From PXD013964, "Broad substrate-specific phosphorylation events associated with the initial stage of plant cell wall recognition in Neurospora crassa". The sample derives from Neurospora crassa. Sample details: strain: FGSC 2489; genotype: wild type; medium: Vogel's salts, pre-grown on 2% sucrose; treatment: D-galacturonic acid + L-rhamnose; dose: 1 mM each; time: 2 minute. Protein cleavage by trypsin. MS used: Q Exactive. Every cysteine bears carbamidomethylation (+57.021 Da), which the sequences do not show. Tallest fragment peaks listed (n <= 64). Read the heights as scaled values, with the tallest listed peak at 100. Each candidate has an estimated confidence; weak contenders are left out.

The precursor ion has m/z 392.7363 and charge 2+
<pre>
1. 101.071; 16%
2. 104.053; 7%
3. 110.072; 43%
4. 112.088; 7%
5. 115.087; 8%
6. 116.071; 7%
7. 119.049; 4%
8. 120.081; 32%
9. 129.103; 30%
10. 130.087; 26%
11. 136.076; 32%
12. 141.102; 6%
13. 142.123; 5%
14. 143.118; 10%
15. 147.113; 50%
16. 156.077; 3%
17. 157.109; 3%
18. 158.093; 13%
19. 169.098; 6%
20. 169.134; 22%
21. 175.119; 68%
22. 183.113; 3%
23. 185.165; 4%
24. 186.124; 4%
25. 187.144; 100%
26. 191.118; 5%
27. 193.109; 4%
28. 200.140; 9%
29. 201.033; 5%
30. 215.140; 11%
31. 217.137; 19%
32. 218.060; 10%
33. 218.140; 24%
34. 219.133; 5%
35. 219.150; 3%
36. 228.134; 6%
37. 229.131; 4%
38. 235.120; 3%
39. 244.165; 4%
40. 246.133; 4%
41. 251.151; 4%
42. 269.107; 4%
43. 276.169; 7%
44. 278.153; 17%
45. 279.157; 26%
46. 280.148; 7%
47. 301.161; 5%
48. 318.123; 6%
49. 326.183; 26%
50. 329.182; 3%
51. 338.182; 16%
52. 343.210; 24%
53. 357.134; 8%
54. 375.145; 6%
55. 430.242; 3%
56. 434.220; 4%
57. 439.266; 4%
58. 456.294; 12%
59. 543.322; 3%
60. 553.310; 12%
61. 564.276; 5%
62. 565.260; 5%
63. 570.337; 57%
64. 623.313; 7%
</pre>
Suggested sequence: TLNLPAR [98%]
Modifications: none; Monoisotopic mass: 783.4603 Da; Explained intensity: 38%; Bonds covered: 4 of 6; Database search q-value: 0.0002; Species: Neurospora crassa; Neutral mass: 783.458 Da; Stretches of unproven order: T1-L2, P5-A6
Identified fragments: 187.14 a2, 175.12 y1, 570.34 y5, 326.18 y3-17, 343.21 y3, 158.09 y1-17, 553.31 y5-17, 456.29 y4, 215.14 b2, 112.09 R-17 immonium, 229.13 y2-17, 439.27 y4-17, 157.11 y1-18, 329.18 b3